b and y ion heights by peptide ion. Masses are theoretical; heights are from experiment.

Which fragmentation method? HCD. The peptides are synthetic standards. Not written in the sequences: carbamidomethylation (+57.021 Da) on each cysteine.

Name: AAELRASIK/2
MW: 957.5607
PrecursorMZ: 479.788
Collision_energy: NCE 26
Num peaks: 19
143.081 27 b2
147.113 66 y1
260.197 11 y2
272.124 12 b3
344.229 25 y6++
347.229 4 y3
350.193 8 b7++
385.208 2 b4
408.751 25 y7++
418.266 6 y4
444.269 43 y8++
541.309 7 b5
574.367 10 y5
612.346 5 b6
687.451 25 y6
699.378 42 b7
812.462 100 b8
816.494 41 y7
887.531 7 y8

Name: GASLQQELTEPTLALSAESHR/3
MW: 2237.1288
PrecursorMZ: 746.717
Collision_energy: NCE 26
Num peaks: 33
129.066 7 b2
175.119 4 y1
216.098 32 b3
312.178 9 y2
329.182 30 b4
343.664 3 y6++
399.210 11 y3
400.206 9 y7++
435.725 3 y8++
457.241 19 b5
528.253 11 y4
585.299 12 b6
591.317 69 y11++
599.290 21 y5
655.839 23 y12++
686.322 54 y6
706.362 70 y13++
714.342 9 b7
762.904 61 y14++
799.406 44 y7
827.426 87 b8
870.443 44 y8
891.455 100 y16++
928.473 3 b9
955.484 56 y17++
983.527 13 y9
1055.542 4 y19++
1057.516 12 b10
1084.575 8 y10
1181.627 62 y11
1255.616 4 b12
1310.670 9 y12
1411.718 11 y13

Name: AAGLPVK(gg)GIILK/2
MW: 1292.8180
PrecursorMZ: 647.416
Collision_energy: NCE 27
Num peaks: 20
143.081 2 b2
147.113 3 y1
200.103 23 b3
260.197 3 y2
313.187 14 b4
373.281 3 y3
491.326 64 y8++
509.308 1 b6
543.386 6 y5
547.868 5 y9++
576.379 6 y10++
611.898 3 y11++
751.446 2 b7
785.524 5 y6
884.593 3 y7
921.552 2 b9
981.646 100 y8
1034.636 2 b10
1147.720 2 b11
1151.751 4 y10

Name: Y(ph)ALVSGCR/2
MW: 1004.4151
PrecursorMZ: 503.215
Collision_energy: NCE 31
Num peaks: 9
175.119 35 y1
315.074 50 b2
335.150 2 y2
392.171 14 y3
428.158 23 b3
479.203 100 y4
527.227 2 b4
578.271 65 y5
691.356 32 y6

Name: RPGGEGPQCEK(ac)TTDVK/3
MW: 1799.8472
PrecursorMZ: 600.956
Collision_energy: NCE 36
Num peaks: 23
147.113 14 y1
246.181 26 y2
254.161 7 b2
277.638 5 b6++
326.164 10 b7++
361.208 6 y3
367.208 1 y6++
368.204 4 b4
390.193 9 b8++
462.256 11 y4
470.209 5 b9++
497.247 23 b5
554.268 100 b6
563.304 25 y5
619.783 1 b11++
624.300 3 y10++
651.321 5 b7
733.409 19 y6
779.379 28 b8
862.452 17 y7
939.410 1 b9
1022.482 23 y8
1068.453 12 b10

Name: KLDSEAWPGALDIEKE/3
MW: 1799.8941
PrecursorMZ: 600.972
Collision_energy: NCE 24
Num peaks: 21
148.060 6 y1
276.155 4 y2
373.700 2 y6++
405.198 2 y3
415.706 12 b7++
464.232 2 b8++
486.256 100 y9++
518.282 4 y4
528.261 5 b10++
573.288 3 b5
579.295 4 y10++
633.309 11 y5
644.325 26 b6
746.393 8 y6
817.430 5 y7
827.428 2 b15++
830.404 44 b7
874.452 13 y8
971.504 24 y9
984.479 3 b9
1055.516 5 b10

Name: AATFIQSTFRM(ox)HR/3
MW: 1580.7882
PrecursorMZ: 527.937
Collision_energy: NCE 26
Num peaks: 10
143.081 16 b2
175.119 6 y1
244.129 10 b3
391.198 3 b4
475.735 10 y7++
539.764 49 y8++
596.306 100 y9++
669.840 77 y10++
720.364 96 y11++
755.883 14 y12++

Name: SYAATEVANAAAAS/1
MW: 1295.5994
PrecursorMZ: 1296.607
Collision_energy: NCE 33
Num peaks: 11
251.103 47 b2
322.140 100 b3
393.177 63 b4
494.225 23 b5
575.278 9 y7
623.267 49 b6
722.336 33 b7
793.373 20 b8
907.416 15 b9
978.453 68 b10
1049.490 12 b11